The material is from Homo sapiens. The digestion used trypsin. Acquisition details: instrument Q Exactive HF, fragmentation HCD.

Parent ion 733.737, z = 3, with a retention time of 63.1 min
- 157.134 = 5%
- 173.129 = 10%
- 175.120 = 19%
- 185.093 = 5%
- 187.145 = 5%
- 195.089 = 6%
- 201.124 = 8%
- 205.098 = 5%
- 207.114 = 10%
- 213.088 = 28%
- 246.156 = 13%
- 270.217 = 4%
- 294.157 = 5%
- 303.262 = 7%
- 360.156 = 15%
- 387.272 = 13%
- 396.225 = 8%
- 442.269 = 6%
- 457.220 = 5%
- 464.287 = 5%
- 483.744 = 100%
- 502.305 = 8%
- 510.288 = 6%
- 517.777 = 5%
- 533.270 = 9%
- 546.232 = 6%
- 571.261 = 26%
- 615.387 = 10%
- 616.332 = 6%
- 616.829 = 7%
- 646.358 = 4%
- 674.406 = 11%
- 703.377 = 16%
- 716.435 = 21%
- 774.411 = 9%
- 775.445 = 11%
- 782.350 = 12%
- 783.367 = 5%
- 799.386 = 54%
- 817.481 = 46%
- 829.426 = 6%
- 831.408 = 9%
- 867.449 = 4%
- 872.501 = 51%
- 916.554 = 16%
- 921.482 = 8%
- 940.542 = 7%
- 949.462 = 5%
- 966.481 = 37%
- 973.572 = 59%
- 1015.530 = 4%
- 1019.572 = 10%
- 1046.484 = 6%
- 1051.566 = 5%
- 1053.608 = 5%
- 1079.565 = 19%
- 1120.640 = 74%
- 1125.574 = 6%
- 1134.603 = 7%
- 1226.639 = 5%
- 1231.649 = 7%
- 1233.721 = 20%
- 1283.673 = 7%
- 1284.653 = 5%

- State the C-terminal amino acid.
  R, arginine.

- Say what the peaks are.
  175.12: y1, 387.27: y3, 502.31: y4, 615.39: y5, 716.44: y6, 817.48: y7, 916.55: y8, 973.57: y9, 1120.64: y10, 1233.72: y11, 195.09: b2, 294.16: b3, 457.22: b4, 571.26: b5, 782.35: b7, 966.48: b8, 483.74: b8++, 1079.57: b9, 1226.64: b10, 1283.67: b11, 949.46: b8-NH3, 1051.57: a9, 173.13: internal VT-CO, 201.12: internal VT, 205.10: internal FG, 396.23: internal PNK[Propionyl]

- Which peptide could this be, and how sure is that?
  HGVYNPNK[Propionyl]IFGVTTLDIVR - 90%

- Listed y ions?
  y1, y3, y4, y5, y6, y7, y8, y9, y10 and y11.